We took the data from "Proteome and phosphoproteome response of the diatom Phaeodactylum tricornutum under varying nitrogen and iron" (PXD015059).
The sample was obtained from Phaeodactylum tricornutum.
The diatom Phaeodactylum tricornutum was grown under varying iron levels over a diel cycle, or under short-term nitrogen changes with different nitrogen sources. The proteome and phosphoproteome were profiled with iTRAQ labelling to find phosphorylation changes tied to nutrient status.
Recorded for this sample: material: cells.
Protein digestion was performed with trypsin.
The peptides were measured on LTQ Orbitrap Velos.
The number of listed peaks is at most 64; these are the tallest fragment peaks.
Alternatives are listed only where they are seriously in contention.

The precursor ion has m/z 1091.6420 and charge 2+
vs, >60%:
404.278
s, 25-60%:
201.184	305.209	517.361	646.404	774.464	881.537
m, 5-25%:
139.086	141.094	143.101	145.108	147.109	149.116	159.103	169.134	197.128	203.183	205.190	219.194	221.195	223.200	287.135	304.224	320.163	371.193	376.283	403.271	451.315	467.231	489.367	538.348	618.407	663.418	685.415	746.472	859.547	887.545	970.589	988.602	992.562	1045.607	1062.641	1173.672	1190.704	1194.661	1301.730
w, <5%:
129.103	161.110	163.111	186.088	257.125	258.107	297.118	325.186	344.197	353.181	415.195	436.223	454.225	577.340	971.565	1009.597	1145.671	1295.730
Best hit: [iTRAQ8plex]-VLEQLTGQQPVFSK[iTRAQ8plex]
How sure: 99%
Mods: an iTRAQ 8-plex tag on the N-terminus and an iTRAQ 8-plex tag on K14
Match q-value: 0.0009
Protein match: 50S ribosomal protein L5, chloroplastic (PTTT1_LOCUS32533, A0A8J9SAR4)
Organism: Phaeodactylum tricornutum
Identified fragments: int(PV-CO) at 169.134 | int(GQ) at 186.088 | int(PV) at 197.128 | int(QQ) at 257.125 | int(EQ) at 258.107 | int(TGQ) at 287.135 | whole tag at 305.209 | int(QPV) at 325.186 | int(PVF) at 344.197 | int(LEQ-H2O) at 353.181 | int(LEQ) at 371.193 | a1 at 376.283 | b1 at 404.278 | y1 at 451.315 | a2 at 489.367 | b2 at 517.361 | y2 at 538.348 | a3 at 618.407 | b3 at 646.404 | y3 at 685.415 | a4 at 746.472 | b4 at 774.464 | a5 at 859.547 | y5 at 881.537 | b5 at 887.545 | b6-H2O at 970.589 | b6-NH3 at 971.565 | b6 at 988.602 | y6-NH3 at 992.562 | y6 at 1009.597 | b7 at 1045.607 | a8 at 1145.671 | b8 at 1173.672 | y8 at 1194.661 | y9 at 1295.730 | b9 at 1301.730